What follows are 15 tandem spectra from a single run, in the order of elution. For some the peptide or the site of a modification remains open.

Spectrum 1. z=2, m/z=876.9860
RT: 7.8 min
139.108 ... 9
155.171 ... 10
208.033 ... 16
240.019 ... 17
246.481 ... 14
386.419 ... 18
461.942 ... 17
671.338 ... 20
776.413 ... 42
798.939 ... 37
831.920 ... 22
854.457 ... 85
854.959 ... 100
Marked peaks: 671.338 = b7, 854.457 = y8
Proposed peptide: NIGEGVTVKAVDPVPEK selected as M+1
Conf.: 0.30
Also possible: nothing close

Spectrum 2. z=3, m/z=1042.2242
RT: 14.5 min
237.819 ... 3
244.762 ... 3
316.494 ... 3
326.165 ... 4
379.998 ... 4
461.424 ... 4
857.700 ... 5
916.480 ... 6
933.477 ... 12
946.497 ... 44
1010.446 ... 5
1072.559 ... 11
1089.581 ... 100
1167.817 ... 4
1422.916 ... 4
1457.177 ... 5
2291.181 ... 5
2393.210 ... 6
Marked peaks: none made
Proposed peptide: no peptide assigned

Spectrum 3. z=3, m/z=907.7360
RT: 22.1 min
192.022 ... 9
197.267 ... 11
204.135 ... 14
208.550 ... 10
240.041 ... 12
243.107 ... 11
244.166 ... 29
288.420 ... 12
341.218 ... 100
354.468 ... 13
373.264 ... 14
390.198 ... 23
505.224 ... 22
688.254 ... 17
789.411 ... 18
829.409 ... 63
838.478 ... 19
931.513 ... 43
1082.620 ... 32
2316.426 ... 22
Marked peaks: 244.166 = y2, 341.218 = y3, 789.411 = y7
Proposed peptide: AMENQNQAKPEGSGEDDEGEYVPPK selected as M+2
Conf.: 0.55
Also possible: nothing close

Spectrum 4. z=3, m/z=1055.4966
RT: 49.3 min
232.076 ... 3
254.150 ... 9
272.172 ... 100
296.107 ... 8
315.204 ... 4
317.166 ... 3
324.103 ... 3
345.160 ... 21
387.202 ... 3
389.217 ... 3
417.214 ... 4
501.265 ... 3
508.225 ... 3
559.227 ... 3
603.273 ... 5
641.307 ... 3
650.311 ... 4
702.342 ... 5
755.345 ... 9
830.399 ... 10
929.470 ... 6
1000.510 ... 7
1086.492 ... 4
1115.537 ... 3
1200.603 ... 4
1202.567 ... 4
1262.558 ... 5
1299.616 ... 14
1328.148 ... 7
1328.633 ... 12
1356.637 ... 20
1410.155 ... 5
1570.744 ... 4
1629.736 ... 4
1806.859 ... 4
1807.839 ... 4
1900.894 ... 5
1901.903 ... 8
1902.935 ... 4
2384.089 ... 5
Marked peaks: 232.076 = internal AC(cam), 254.150 = internal PVG, 272.172 = y2, 296.107 = internal C(cam)Y-CO, 317.166 = a3, 324.103 = internal C(cam)Y, 345.160 = b3, 387.202 = y3, 417.214 = internal YPVG, 508.225 = b4, 603.273 = y5, 641.307 = y12-H2O++, 650.311 = y12++, 702.342 = y6, 830.399 = y7, 929.470 = y8, 1000.510 = y9, 1115.537 = y10, 1202.567 = y11, 1262.558 = b11, 1299.616 = y12, 1328.148 = y26++, 1356.637 = y13, 1806.859 = b17, 1900.894 = y19, 1901.903 = y19 isotope, 2384.089 = y23-H2O
Proposed peptide: IAC(cam)YPVGSYHNPSFGGVGPSDAVQVESDPR selected as M+2
Conf.: 0.80
Also possible: IAC(cam)YPVGSYHN(deam)PSFGGVGPSDAVQVESDPR selected as M+1 (0.10)

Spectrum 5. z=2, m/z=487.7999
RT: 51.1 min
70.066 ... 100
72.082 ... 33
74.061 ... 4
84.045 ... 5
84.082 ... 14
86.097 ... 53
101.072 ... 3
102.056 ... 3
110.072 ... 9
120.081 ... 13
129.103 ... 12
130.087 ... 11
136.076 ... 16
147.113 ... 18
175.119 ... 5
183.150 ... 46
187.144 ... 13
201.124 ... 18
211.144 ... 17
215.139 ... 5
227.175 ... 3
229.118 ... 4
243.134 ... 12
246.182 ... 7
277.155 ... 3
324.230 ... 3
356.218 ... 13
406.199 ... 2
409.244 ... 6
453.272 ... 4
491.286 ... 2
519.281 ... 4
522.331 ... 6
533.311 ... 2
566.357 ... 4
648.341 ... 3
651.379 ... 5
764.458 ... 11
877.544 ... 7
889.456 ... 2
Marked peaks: 70.066 = imm P, 72.082 = imm V, 84.045 = imm E-H2O, 84.082 = imm K-NH3, 86.097 = imm L/I, 102.056 = imm E, 129.103 = y1-H2O, 130.087 = y1-NH3, 136.076 = imm Y, 147.113 = y1, 183.150 = a2, 211.144 = b2, 215.139 = internal LE-CO, 227.175 = internal LL, 243.134 = internal LE, 246.182 = y2, 277.155 = internal LY, 324.230 = b3, 356.218 = internal LLE, 406.199 = internal ELY, 409.244 = y3, 453.272 = b4, 519.281 = internal LELY, 522.331 = y4, 566.357 = b5, 651.379 = y5, 764.458 = y6, 877.544 = y7
Proposed peptide: PLLELYVK
Conf.: 0.99
Also possible: nothing close

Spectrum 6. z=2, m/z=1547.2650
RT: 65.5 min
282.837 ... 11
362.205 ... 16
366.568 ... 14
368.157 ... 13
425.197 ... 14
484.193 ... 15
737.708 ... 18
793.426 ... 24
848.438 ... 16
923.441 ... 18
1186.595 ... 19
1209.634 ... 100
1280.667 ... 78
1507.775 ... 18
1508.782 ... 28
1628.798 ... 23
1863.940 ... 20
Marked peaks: 362.205 = y3, 425.197 = b4-H2O, 793.426 = y7, 923.441 = b8-H2O, 1209.634 = y11, 1280.667 = y12, 1507.775 = y15, 1508.782 = y15 isotope
Proposed peptide: EIEAEQQLSSDNLQGAVAPTFAGFQVTNK selected as M+1
Conf.: 0.50
Also possible: EIEAEQQLSSDN(deam)LQGAVAPTFAGFQVTNK (0.05)

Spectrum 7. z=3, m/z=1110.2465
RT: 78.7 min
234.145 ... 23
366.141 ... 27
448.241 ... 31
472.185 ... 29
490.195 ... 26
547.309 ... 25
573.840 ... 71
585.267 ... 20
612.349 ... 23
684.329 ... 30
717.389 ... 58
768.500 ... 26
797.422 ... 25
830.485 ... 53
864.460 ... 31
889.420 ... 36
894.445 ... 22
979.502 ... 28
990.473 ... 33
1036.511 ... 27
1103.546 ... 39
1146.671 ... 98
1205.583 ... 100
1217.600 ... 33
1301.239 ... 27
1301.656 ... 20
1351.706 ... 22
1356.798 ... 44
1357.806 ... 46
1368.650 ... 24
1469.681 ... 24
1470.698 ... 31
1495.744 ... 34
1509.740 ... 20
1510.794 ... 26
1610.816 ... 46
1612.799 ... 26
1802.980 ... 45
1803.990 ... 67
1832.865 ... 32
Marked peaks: 472.185 = internal PMQD, 573.840 = y10++, 612.349 = y5, 1103.546 = parent-H2O+++, 1146.671 = y10, 1356.798 = y12, 1357.806 = y12 isotope, 1802.980 = y16, 1803.990 = y16 isotope
Proposed peptide: SYTSSTTPMQDLVLPDSFPLPPLQVHLSQK selected as M+2
Conf.: 0.60
Also possible: nothing close

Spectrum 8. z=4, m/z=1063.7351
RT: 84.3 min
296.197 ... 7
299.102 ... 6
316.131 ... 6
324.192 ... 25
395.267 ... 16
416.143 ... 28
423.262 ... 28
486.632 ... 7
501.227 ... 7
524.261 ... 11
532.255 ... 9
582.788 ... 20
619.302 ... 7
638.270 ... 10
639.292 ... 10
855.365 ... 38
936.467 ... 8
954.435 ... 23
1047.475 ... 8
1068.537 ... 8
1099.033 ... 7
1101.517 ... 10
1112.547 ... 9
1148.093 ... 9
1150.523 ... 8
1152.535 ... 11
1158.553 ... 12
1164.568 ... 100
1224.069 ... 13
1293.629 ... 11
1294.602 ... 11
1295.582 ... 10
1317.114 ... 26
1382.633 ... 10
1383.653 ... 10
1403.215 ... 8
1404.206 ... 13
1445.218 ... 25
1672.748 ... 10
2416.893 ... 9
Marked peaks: 316.131 = internal WE, 416.143 = b4, 524.261 = y3, 582.788 = y9++, 639.292 = y4, 855.365 = y6, 954.435 = y7, 1150.523 = y29+++, 1164.568 = y9, 1293.629 = y10
Proposed peptide: DANDITNGGEITLC(cam)DTDPNHYVGNIAWEPLVSEDYWR selected as M+2
Conf.: 0.35
Also possible: DANDITN(deam)GGEITLC(cam)DTDPNHYVGNIAWEPLVSEDYWR selected as M+1 (0.15)

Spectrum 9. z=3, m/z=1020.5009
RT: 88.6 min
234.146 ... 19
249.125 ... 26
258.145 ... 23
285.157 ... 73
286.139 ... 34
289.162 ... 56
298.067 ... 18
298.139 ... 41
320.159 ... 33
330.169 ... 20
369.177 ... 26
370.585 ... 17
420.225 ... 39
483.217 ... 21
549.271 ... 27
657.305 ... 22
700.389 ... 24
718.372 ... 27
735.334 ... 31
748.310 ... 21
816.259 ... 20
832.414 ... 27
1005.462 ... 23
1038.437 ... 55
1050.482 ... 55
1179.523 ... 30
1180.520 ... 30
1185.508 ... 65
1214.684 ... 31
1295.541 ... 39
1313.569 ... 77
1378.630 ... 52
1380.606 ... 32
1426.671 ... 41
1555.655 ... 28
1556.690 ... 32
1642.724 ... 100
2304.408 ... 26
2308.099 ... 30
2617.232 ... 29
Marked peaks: 249.125 = b2, 289.162 = y3, 298.139 = internal PEA, 320.159 = b3, 369.177 = internal PEAA, 718.372 = y7, 832.414 = y8, 1050.482 = y10, 1179.523 = y11, 1180.520 = y11 isotope, 1378.630 = y13
Proposed peptide: TFAFVEYEVPEAALLAQESMNGQMLGGR selected as M+1
Conf.: 0.90
Also possible: nothing close

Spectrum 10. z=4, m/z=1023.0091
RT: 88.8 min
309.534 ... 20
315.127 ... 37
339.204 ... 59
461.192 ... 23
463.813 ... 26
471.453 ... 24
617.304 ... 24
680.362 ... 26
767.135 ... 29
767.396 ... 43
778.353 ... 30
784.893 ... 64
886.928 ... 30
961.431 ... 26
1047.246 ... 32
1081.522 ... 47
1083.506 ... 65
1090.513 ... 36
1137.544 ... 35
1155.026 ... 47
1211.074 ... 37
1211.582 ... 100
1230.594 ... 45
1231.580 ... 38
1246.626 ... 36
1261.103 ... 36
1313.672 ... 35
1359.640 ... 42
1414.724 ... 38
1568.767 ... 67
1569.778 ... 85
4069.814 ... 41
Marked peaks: 339.204 = internal PLQ, 680.362 = y5, 767.396 = y6, 784.893 = y13++, 886.928 = b17++, 1083.506 = y9, 1090.513 = b11-H2O, 1211.074 = b23++, 1211.582 = b23++ isotope, 1230.594 = y10, 1568.767 = y13, 1569.778 = y13 isotope
Proposed peptide: FPGSFTANNATPIFLGHGTDDFLVPLQFGQMSEQYIK selected as M+1
Conf.: 0.45
Also possible: FPGSFTAN(deam)NATPIFLGHGTDDFLVPLQFGQMSEQYIK (0.05); FPGSFTANN(deam)ATPIFLGHGTDDFLVPLQFGQMSEQYIK (0.05)

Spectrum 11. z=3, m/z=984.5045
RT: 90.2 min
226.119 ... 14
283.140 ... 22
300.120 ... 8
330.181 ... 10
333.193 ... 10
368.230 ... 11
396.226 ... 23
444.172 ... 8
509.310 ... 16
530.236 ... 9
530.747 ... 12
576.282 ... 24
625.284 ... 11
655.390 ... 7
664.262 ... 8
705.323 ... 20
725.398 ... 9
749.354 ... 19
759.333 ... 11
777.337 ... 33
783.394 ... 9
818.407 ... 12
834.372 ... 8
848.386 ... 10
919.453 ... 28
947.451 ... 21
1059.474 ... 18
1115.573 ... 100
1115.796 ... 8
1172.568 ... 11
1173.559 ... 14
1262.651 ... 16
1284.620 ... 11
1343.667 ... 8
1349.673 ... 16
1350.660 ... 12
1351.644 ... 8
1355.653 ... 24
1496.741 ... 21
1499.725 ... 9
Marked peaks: 226.119 = internal PQ, 283.140 = internal PQG, 300.120 = internal PSD, 333.193 = y2, 396.226 = internal GIPQ, 444.172 = internal PSDGS, 509.310 = internal PQGLI, 576.282 = y5, 705.323 = y6, 749.354 = a8, 759.333 = b8-H2O, 777.337 = b8, 818.407 = y7, 834.372 = b9, 919.453 = y8, 947.451 = b10, 1115.573 = y10, 1172.568 = b12, 1262.651 = y11, 1349.673 = y12, 1496.741 = y13
Proposed peptide: AVPSDGSYGIPQGLIFSFPVTIEGGEWK
Conf.: 0.90
Also possible: nothing close

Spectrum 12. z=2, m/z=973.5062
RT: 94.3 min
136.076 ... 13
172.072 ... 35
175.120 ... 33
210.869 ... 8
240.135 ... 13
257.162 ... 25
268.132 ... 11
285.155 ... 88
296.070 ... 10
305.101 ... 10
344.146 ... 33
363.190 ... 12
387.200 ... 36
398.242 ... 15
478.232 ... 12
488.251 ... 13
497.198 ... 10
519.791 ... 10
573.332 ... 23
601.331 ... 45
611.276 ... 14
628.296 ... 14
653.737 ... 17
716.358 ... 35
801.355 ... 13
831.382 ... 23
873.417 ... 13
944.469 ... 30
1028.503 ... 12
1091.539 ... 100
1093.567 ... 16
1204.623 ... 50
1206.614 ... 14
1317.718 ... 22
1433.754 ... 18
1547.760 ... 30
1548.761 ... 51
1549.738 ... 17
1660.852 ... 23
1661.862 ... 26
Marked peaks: 172.072 = b2, 175.120 = y1, 257.162 = a3, 268.132 = b3-NH3, 285.155 = b3, 344.146 = internal IDD, 387.200 = y3, 398.242 = b4, 488.251 = y4, 601.331 = y5, 628.296 = b6, 716.358 = y6, 831.382 = y7, 944.469 = y8, 1091.539 = y9, 1204.623 = y10, 1317.718 = y11, 1547.760 = y13, 1548.761 = y13 isotope, 1660.852 = y14, 1661.862 = y14 isotope
Proposed peptide: NGLIDDLIFLDDLTPDR selected as M+1
Conf.: 0.99
Also possible: nothing close

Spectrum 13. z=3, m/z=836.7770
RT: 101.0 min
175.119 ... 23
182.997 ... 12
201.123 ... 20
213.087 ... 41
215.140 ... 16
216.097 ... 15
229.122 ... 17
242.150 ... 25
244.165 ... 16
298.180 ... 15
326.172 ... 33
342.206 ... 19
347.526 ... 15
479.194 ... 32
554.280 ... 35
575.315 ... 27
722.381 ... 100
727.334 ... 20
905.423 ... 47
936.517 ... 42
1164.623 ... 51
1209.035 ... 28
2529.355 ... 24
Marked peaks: 175.119 = y1, 213.087 = internal PD, 215.140 = internal LT, 216.097 = internal GTG, 242.150 = b2, 326.172 = internal IPD, 554.280 = internal PDILD, 575.315 = y5, 722.381 = y6, 905.423 = b9, 936.517 = y8, 1164.623 = y10
Proposed peptide: IQGM(ox)GTGMIPDILDLTLFSEALR selected as M+1
Conf.: 0.50
Also possible: IQGMGTGM(ox)IPDILDLTLFSEALR selected as M+1 (0.35)

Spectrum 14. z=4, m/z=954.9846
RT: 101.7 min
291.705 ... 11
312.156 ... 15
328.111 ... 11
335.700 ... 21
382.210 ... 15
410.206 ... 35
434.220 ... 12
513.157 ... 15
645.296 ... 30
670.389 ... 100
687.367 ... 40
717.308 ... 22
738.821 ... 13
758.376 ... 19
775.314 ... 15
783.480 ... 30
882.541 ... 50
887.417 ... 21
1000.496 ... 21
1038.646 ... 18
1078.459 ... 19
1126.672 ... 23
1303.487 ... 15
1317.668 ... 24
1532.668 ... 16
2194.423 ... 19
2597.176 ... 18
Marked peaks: 312.156 = internal PVD, 335.700 = y6++, 670.389 = y6, 717.308 = internal PDDFEL, 758.376 = b7, 783.480 = y7, 882.541 = y8, 887.417 = b8, 1000.496 = b9, 1038.646 = y10
Proposed peptide: AVIPDDFELPVDAFDIPIC(cam)YDGDLSGVVIPEGLVR selected as M+1
Conf.: 0.60
Also possible: nothing close

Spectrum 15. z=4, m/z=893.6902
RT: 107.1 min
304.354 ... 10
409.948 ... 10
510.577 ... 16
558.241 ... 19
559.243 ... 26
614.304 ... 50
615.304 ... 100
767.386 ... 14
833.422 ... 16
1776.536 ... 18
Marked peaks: 615.304 = b6
Proposed peptide: NGQTTLNDEGSLDFSYLSLHAAKKEEMESQVK selected as M+2
Conf.: 0.55
Also possible: nothing close

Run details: The proteins had been digested by trypsin. The fragments were produced by HCD.